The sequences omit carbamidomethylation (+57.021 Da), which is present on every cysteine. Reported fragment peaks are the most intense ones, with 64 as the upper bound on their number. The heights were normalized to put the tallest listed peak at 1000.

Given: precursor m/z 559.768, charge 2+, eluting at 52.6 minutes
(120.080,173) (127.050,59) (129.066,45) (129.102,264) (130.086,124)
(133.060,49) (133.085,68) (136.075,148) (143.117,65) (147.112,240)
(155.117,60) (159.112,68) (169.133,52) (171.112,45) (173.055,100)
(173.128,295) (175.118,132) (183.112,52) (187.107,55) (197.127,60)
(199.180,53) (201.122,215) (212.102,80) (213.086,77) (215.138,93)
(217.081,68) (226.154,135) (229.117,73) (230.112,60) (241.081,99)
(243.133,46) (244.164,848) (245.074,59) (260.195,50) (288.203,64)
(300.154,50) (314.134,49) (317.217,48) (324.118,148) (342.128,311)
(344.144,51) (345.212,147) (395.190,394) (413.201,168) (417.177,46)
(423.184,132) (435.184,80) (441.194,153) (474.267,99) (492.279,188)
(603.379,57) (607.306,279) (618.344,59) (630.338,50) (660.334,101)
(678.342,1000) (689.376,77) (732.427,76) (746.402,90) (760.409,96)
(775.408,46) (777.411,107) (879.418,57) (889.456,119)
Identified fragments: y1 +K = 147.112; y2 +P = 244.164; y3 +T = 345.212; y4 +F = 492.279; y5 +D = 607.306; y6 +A = 678.342; y7 +V = 777.411; b2 +(pyro)-QE = 241.081; b3 +T = 342.128; b4 +V = 441.194; y1-H2O = 129.102; y1-NH3 = 130.086; y2-H2O = 226.154; y4-H2O = 474.267; y6-H2O = 660.334; b3-H2O = 324.118; b4-H2O = 423.184; a2 = 213.086; a3 = 314.134; a4 = 413.201; VA-CO internal = 143.117; VA internal = 171.112; TV-CO internal = 173.128; TV-H2O internal = 183.112; TV internal = 201.122; ADFT internal = 435.184; imm. F = 120.080
ID: (pyro)-QETVADFTPK
Conf.: 99%
Other candidates: none found
Mods: cyclisation to pyroglutamate on the N-terminus; Elemental formula: C50H75N11O18; Protein: Pre-mRNA-processing factor 40 homolog A (PRPF40A, O75400); Taxon: Homo sapiens; Measured neutral mass: 1117.521 Da

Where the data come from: Organism of origin: Homo sapiens. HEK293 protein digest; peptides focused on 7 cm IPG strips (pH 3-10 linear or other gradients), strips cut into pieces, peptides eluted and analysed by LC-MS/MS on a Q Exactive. Digestion enzyme: trypsin. Tandem mass spectra were obtained by HCD.